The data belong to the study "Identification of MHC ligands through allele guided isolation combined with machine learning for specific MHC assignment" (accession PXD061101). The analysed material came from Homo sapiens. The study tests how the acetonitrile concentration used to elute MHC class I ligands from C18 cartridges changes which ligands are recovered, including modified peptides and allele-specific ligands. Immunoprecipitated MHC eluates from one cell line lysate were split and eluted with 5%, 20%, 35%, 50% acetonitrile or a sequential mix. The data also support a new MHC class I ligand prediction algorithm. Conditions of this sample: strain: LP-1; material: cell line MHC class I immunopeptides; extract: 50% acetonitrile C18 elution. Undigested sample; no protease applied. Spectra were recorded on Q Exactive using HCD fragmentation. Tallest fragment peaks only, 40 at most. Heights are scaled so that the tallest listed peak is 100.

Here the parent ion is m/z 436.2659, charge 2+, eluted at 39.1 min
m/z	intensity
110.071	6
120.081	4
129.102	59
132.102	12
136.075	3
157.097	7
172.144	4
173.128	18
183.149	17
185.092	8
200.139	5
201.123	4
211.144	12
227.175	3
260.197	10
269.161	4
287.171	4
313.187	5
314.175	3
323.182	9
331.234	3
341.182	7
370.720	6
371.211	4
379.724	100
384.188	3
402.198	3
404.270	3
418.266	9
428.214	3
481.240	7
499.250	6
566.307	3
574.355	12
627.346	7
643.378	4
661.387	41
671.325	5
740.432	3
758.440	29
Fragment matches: 129.10 is internal GV-CO | 132.10 is y(1) | 157.10 is internal GV | 172.14 is internal AK-CO | 183.15 is a(2) | 185.09 is internal PS | 200.14 is internal AK | 201.12 is y(4)-NH3²⁺ | 211.14 is b(2) | 260.20 is y(2) | 269.16 is internal SAK-H2O | 287.17 is internal SAK | 331.23 is y(3) | 341.18 is internal PSGV | 370.72 is b(8)²⁺ | 371.21 is y(8)-NH3²⁺ | 379.72 is y(8)²⁺ | 418.27 is y(4) | 428.21 is internal PSGVS | 499.25 is internal PSGVSA | 574.36 is y(6) | 643.38 is y(7)-H2O | 661.39 is y(7) | 740.43 is b(8) | 758.44 is y(8)
Candidate: LPSGVSAKL
How sure: very strong
Competing matches: none in contention
Elemental formula: C39H70N10O12
Monoisotopic mass: 870.5175 Da
Mass error: -0.3 ppm
Explained intensity: 82%
Cleavages seen: 7 of 8
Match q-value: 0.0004
Protein: RRP12-like protein (RRP12, Q5JTH9)
Taxon: Homo sapiens
Neutral mass: 870.517 Da